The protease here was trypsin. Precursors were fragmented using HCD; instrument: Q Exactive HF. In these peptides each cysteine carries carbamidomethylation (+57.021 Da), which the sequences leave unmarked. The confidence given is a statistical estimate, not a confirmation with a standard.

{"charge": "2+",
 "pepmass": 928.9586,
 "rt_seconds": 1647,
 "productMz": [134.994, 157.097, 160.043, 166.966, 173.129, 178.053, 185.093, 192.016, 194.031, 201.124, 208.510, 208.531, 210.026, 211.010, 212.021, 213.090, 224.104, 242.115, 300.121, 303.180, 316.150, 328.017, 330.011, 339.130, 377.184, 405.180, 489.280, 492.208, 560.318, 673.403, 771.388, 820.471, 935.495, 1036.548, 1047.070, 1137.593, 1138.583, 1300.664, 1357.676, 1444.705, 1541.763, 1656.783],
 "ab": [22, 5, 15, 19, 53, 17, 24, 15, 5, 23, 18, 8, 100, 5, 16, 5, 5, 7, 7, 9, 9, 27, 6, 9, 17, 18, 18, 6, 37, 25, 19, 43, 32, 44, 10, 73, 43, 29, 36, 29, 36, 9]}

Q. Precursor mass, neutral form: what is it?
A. Evaluating 2 × (m/z − 1.00728) gives 1855.903 Da.

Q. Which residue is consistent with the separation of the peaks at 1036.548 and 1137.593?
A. A gap of 101.045 fits threonine (T), residue mass 101.048.

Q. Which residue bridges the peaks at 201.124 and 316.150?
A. The gap comes to 115.026. The residue that fits is aspartate (D), residue mass 115.027.

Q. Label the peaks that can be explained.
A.
ion	m/z
internal PS-28	157.097
a2	173.129
internal PS	185.093
b2	201.124
internal DP	213.090
internal PSG-18	224.104
internal PSG	242.115
internal DPS	300.121
y2	303.180
b3	316.150
internal PSGY	405.180
y4	489.280
y5	560.318
y6	673.403
y14^2	771.388
y7	820.471
y8	935.495
y9	1036.548
y10	1137.593
y11	1300.664
y12	1357.676
y13	1444.705
y14	1541.763
y15	1656.783

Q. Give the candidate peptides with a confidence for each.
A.
  TVDPSGYTTDFIASVQR [99%]

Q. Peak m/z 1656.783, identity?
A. Peak at m/z 1656.783, assigned y15: the last 15 residues (DPSGYTTDFIASVQR), charge 1+.

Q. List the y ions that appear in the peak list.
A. y2, y4, y5, y6, y7, y8, y9, y10, y11, y12, y13, y14 and y15.

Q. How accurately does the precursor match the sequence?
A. The mass error is +4.0 ppm, as the calculated m/z is 928.9549.